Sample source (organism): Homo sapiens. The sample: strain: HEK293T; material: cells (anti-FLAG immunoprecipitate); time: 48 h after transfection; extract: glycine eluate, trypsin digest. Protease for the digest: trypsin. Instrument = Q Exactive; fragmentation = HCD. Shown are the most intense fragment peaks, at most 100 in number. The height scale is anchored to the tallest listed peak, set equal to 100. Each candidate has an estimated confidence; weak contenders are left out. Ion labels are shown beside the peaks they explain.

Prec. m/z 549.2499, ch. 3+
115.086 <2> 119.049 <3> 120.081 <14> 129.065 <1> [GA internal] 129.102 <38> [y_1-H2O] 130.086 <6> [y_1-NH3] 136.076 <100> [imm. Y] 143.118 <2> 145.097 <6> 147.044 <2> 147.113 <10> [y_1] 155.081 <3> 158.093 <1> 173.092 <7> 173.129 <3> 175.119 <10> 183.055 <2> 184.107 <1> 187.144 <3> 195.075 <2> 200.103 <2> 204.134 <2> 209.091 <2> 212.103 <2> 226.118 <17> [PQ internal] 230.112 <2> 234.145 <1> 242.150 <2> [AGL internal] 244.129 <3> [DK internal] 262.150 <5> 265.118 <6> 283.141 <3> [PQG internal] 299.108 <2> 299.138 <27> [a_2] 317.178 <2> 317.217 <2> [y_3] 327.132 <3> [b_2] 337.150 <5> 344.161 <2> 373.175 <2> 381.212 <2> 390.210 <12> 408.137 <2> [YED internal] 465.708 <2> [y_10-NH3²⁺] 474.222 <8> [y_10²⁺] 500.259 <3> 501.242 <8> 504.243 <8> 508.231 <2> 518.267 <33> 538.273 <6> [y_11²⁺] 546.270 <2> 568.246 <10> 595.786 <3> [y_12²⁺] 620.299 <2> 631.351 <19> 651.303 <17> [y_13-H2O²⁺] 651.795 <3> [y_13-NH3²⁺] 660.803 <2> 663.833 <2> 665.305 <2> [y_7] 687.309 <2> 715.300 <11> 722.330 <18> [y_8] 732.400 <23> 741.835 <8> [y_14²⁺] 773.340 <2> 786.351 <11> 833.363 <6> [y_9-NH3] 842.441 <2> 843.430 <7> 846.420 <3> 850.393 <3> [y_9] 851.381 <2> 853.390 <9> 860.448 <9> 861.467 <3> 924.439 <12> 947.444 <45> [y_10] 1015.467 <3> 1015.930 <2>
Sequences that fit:
1. YYEDKPQGGAC(mmts)AGLK, probability 99%
Elemental formula: C71H108N18O23S2
Calculated mass: 1644.7276 Da
Error: +0.2 ppm
Matched intensity: 52%
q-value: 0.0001
Species: Homo sapiens
Measured neutral mass: 1644.728 Da
Order not shown by the fragments: G9-A12, G13-L14
Apparently also in the isolation window: KYEM(ox)FAQTLQQSR, 3+, precursor 549.27. Ions: 175.12: y_1; 262.15: y_2; 390.21: y_3; 518.27: y_4; 568.25: b_4; 631.35: y_5; 732.40: y_6; 786.35: b_6